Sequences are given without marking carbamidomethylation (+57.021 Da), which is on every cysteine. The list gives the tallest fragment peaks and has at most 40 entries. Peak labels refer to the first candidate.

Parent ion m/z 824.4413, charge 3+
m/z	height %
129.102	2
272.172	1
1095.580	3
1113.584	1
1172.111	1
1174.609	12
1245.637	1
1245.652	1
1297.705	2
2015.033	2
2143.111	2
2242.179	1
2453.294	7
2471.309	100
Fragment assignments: y11 at 1174.609, y12 +A at 1245.637, y20 at 2015.033, y21 +Q at 2143.111, y22 +V at 2242.179, y23^2 +T at 1172.111, b11 at 1113.584, b13 +LA at 1297.705, b11-18 at 1095.580, precursor at 2471.309
Suggested sequence: KTVQSNSPISALAPTGKEEGLSTR, highly likely
Calculated mass: 2470.3027 Da
Mass error: -0.3 ppm
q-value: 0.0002
Taxon: Homo sapiens
Neutral mass: 2470.302 Da

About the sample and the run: Biological source: Homo sapiens. Sample details: strain: HCT116; material: cells; treatment: DSP crosslinking; extract: immunoprecipitation, on-bead tryptic digest. Protease: trypsin. Measured on Q Exactive Plus. Fragment m/z values are singly charged equivalents where a charge could be assigned, and as recorded otherwise.